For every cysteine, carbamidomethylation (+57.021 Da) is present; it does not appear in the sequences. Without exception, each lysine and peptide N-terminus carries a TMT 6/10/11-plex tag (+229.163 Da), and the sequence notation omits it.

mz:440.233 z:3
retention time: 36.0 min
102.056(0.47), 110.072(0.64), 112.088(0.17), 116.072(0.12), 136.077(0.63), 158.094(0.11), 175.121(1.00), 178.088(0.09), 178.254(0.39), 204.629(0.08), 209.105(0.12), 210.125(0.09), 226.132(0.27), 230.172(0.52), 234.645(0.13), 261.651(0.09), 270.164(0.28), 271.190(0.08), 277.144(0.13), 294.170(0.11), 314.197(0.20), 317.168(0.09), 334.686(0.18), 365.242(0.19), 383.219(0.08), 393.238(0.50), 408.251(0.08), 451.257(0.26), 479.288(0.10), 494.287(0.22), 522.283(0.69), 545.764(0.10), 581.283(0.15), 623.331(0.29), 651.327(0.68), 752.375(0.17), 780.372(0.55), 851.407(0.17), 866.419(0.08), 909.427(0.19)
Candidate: YEEEAHRR
Estimated confidence: 99%
Calculated monoisotopic mass: 1317.6629 Da
Share of listed intensity explained: 84%
Assignments:
102.056,immonium E
110.072,immonium H
112.088,immonium R-17
136.077,immonium Y
158.094,y1-17
175.121,y1
209.105,internal AH
226.132,y3-17^2
230.172,intact tag
234.645,y3^2
261.651,y4-17^2
270.164,y4^2
294.170,internal HR
314.197,y2-17
334.686,y5^2
365.242,a1
393.238,b1
451.257,y3-17
494.287,a2
522.283,b2
623.331,a3
651.327,b3
752.375,a4
780.372,b4
851.407,b5
909.427,y7-17

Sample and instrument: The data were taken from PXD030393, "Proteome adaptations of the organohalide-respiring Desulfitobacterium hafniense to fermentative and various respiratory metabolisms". The material is from Desulfitobacterium hafniense DCB-2. Recorded for this sample: strain: DCB-2; material: cells; extract: OFF-Gel peptide fraction; fraction: 05. The proteins underwent trypsin digestion. The peptide ions were fragmented by HCD; the mass spectrometer was Orbitrap Fusion Lumos.